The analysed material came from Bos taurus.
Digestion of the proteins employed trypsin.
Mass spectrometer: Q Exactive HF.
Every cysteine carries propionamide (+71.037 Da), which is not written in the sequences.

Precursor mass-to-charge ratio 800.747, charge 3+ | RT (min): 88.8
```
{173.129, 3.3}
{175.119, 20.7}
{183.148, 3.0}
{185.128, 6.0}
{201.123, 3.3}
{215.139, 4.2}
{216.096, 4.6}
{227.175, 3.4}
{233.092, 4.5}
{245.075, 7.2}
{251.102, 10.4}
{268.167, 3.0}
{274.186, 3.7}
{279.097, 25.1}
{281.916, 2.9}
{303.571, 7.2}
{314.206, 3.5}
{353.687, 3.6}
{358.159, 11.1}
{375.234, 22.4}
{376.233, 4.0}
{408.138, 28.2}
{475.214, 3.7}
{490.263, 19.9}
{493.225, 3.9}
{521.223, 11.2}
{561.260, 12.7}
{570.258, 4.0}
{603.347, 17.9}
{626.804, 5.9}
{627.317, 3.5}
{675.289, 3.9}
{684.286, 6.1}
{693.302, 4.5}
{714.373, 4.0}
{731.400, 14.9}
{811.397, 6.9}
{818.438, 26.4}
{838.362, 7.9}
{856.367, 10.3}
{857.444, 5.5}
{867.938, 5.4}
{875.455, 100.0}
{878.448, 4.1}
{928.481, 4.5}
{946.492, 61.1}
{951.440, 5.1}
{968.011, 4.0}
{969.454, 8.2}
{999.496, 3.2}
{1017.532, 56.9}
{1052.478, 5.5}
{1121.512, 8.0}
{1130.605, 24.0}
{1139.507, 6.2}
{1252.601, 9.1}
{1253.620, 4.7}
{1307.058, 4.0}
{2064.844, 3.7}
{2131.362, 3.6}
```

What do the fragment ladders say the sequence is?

The precursor has m/z 800.747 and charge 3+, which gives a neutral mass of 2399.219 Da.

Here is the y series, read from the C-terminus and starting from water plus a proton (19.018):
y1 175.119: +156.101 = R
y2 274.186: +99.067 = V
y3 375.234: +101.048 = T
y4 490.263: +115.029 = D
y5 603.347: +113.084 = L/I
y6 731.400: +128.053 = Q
y7 818.438: +87.038 = S
y8 875.455: +57.017 = G
y9 946.492: +71.037 = A
y10 1017.532: +71.040 = A
y11 1130.605: +113.073 = L/I
Spacing between the final y ion and MH+: 1269.62 = an open gap

b series (read from the N-terminus; start 1.007, a proton):
b2 279.097: +278.090 = tentatively D + Y, or F + M, or M + M(+15.99), order unknown
b3 408.138: +129.041 = E
b4 521.223: +113.085 = L/I
b5 684.286: +163.063 = Y
b7 856.367: +172.081 = tentatively A + T, order unknown
b8 969.454: +113.087 = L/I

Given the precursor mass, the b ion at 969.454 and the y ion at 1130.605 break bonds that are 301.17 apart: an open gap

Combined: <278.090>ELY<172.081>L<301.17>LAAGSQLDTVR. These steps give only the mass of each gap. I and L are not distinguished.

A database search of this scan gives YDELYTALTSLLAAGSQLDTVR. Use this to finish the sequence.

278.090 = YD (calculated 278.090)
172.081 = TA (calculated 172.085)
301.17 = TSL (calculated 301.164)
The whole peptide comes to 2399.222 Da, against 2399.219 measured.

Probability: 0.99
Explained peaks: {"175.119": "y1 +R", "274.186": "y2 +V", "375.234": "y3 +T", "490.263": "y4 +D", "603.347": "y5 +L", "731.400": "y6 +Q", "818.438": "y7 +S", "875.455": "y8 +G", "946.492": "y9 +A", "1017.532": "y10 +A", "1130.605": "y11 +L", "279.097": "b2 +YD", "408.138": "b3 +E", "521.223": "b4 +L", "684.286": "b5 +Y", "856.367": "b7 +TA", "969.454": "b8 +L", "714.373": "y6-NH3", "857.444": "y8-H2O", "928.481": "y9-H2O", "838.362": "b7-H2O", "951.440": "b8-H2O", "1252.601": "b11-H2O", "251.102": "a2", "493.225": "a4", "173.129": "int(SL-CO)", "185.128": "int(AL)", "201.123": "int(SL)", "215.139": "int(LT)", "216.096": "int(SQ)", "227.175": "int(LL)", "245.075": "int(DE)", "314.206": "int(SLL)", "358.159": "int(DEL)"}